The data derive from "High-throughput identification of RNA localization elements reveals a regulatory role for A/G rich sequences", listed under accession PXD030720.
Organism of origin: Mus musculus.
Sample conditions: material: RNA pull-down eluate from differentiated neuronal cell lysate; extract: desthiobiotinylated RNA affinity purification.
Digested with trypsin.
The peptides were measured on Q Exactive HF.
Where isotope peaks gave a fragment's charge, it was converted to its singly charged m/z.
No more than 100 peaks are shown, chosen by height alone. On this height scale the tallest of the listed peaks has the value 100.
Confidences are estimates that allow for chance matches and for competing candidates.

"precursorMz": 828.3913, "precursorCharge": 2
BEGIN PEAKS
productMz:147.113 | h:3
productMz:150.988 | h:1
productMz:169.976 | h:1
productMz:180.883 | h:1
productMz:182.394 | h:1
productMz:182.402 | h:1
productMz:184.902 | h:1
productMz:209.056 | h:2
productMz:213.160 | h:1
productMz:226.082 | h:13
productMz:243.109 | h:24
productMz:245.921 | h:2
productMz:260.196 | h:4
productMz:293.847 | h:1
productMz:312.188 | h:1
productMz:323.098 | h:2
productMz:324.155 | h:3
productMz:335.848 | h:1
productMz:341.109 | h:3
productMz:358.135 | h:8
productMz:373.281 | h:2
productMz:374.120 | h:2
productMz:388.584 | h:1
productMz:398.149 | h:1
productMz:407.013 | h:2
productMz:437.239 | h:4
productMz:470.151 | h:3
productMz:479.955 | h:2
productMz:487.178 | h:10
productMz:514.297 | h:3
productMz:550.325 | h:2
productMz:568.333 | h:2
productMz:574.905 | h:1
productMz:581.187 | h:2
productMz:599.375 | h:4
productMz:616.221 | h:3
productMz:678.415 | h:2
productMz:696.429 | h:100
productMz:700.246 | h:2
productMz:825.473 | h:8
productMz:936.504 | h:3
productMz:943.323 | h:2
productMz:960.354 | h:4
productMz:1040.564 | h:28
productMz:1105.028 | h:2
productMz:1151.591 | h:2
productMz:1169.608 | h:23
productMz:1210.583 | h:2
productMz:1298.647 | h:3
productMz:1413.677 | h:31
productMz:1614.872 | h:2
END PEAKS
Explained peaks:
147.113 → y1
226.082 → b2-NH3
243.109 → b2
260.196 → y2
324.155 → int(EPP)
341.109 → b3-NH3
358.135 → b3
373.281 → y3
374.120 → int(DEE)
437.239 → int(PPEL)
470.151 → b4-NH3
487.178 → b4
550.325 → int(PPELL)
599.375 → y5
616.221 → b5
678.415 → y6-H2O
696.429 → y6
825.473 → y7
936.504 → y8-NH3
943.323 → b8-NH3
960.354 → b8
1040.564 → y9
1151.591 → y10-H2O
1169.608 → y10
1298.647 → y11
1413.677 → y12
What it could be: {"NQDEESQEPPELLK": "high, 99%"}
Modifications: none | Formula: C69H110N18O29 | Theoretical neutral mass: 1654.7686 Da | Precursor error: -0.3 ppm | Intensity explained: 88% | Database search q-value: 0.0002 | From protein: ATP-binding cassette sub-family F member 1 (Abcf1, Q6P542) | Observed mass: 1654.768 Da | Residues whose order the peaks leave open: N1-Q2, S6-Q7, P10-E11